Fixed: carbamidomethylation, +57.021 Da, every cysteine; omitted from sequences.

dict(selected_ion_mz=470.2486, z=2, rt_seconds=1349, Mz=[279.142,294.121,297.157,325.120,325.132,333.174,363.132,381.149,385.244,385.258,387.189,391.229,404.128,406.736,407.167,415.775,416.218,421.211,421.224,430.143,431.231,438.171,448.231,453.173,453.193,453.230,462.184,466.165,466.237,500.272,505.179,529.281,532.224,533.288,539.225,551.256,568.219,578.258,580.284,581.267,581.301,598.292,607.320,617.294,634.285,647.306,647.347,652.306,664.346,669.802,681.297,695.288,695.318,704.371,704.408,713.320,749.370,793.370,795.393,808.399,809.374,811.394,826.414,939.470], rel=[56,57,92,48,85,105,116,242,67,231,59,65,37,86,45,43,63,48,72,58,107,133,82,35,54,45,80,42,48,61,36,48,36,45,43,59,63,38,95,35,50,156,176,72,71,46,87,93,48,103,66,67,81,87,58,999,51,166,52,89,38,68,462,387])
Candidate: LIDQHGEK
Reliability: high, 99%
Precursor mass error: +0.5 ppm
Intensity explained: 45%
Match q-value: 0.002
Species: Caulobacter vibrioides
Measured neutral mass: 938.483 Da
Fragment assignments: y3 333.174, y5 598.292, y6 713.320, y7 826.414, b5 607.320, b6 664.346, b7 793.370, y5-H2O 580.284, y5-NH3 581.267, y6-H2O 695.318, y7-H2O 808.399, y7-NH3 809.374, b4-NH3 453.230, b6-NH3 647.306, internal DQH 381.149, internal DQHG 438.171

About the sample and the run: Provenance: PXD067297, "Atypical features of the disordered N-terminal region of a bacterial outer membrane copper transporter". The analysed material came from Caulobacter vibrioides NA1000. Conditions of this sample: strain: NA1000; medium: PYE. Proteins were cut into peptides with trypsin. The experiment used timsTOF Pro as its mass spectrometer.